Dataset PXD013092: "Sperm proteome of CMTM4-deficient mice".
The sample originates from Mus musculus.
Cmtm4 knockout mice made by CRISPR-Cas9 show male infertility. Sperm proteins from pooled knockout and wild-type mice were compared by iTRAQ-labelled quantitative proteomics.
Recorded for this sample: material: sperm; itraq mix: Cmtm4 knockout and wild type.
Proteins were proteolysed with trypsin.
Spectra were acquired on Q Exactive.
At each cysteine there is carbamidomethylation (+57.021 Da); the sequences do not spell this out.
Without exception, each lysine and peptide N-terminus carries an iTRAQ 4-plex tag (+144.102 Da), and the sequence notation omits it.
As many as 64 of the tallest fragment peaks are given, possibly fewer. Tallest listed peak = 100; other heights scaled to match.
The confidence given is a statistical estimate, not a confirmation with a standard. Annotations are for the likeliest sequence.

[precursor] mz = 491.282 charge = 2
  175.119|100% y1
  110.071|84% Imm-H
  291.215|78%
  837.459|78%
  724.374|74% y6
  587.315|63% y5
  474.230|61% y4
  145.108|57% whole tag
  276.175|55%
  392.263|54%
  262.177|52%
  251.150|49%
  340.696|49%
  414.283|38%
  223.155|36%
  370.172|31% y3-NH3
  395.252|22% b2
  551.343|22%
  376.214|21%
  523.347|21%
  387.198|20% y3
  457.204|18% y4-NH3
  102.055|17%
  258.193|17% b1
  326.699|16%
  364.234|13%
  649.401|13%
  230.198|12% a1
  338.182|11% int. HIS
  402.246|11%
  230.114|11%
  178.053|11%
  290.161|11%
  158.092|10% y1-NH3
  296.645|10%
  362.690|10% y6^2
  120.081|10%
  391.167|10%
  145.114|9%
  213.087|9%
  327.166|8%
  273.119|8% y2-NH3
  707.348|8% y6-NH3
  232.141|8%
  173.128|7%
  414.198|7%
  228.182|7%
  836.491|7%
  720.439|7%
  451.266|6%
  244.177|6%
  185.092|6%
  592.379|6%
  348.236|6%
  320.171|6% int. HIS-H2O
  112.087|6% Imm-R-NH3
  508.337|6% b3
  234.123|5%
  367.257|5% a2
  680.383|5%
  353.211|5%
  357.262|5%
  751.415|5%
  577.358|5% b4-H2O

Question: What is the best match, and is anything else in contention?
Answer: LHISPDR (prob. 98%)

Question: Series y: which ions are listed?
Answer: y1, y3, y4, y5 and y6.

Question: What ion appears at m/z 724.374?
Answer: Identity of m/z 724.374: y6 - the last 6 residues (HISPDR), charge 1+.

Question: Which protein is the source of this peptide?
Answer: Macrophage migration inhibitory factor (Mif, P34884), residues 88 to 94.

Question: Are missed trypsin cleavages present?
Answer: Missed cleavages: none.